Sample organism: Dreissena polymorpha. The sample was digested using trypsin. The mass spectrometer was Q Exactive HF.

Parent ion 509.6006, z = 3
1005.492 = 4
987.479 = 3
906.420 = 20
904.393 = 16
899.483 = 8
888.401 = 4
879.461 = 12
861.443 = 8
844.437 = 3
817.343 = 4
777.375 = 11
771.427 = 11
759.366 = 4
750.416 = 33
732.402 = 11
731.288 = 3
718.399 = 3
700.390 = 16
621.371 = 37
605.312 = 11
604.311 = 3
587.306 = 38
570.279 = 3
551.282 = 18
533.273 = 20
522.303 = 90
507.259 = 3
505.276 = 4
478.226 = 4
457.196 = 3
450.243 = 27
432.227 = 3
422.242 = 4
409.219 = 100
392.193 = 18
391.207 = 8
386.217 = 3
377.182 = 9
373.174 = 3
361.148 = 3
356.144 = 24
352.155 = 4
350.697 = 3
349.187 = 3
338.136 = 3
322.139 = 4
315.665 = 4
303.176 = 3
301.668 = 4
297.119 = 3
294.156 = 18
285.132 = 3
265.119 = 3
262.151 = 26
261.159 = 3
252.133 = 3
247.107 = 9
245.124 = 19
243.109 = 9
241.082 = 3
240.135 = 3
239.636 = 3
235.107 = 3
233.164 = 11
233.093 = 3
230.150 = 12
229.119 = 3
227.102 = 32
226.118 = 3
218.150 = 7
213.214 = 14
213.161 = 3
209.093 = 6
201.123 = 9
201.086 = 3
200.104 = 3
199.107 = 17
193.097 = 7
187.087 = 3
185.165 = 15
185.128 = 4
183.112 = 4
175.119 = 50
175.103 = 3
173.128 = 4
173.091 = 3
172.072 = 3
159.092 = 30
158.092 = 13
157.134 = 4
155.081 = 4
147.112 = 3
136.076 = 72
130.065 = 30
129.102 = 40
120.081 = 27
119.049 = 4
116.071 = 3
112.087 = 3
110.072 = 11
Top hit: TKGYTPEEVIFSR [0.98]
Chemical formula: C69H107N17O22; Intensity explained: 65%; Backbone bonds with an ion: 9 of 12; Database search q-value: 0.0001; Source protein: Carboxylic ester hydrolase (DPMN_140270, A0A9D4G7A5); Protein positions: 496-508; Organism: Dreissena polymorpha; Order not shown by the fragments: T1-K2, G3-T5
Annotation: imm R-NH3 112.087 | imm F 120.081 | imm Y 136.076 | y1-NH3+ 158.092 | y1+ 175.119 | int(VI-CO) 185.165 | int(TP) 199.107 | int(EV-CO) 201.123 | int(PE-H2O) 209.093 | int(VI) 213.161 | int(PE) 227.102 | int(EV) 229.119 | b2+ 230.150 | int(IF-CO) 233.164 | int(FS) 235.107 | y2-NH3+ 245.124 | int(YT-H2O) 247.107 | int(IF) 261.159 | y2+ 262.151 | int(YT) 265.119 | b6-H2O++ 315.665 | int(GYT) 322.139 | int(PEE-H2O) 338.136 | int(KGY) 349.187 | int(PEE) 356.144 | y3-H2O+ 391.207 | y3-NH3+ 392.193 | y3+ 409.219 | b4-H2O+ 432.227 | int(TPEE) 457.196 | y4-NH3+ 505.276 | y4+ 522.303 | b5-H2O+ 533.273 | b5+ 551.282 | y5+ 621.371 | y6-H2O+ 732.402 | y6+ 750.416 | b7-H2O+ 759.366 | b7+ 777.375 | y7-H2O+ 861.443 | y7+ 879.461 | b8-H2O+ 888.401 | b8+ 906.420 | b9-H2O+ 987.479 | b9+ 1005.492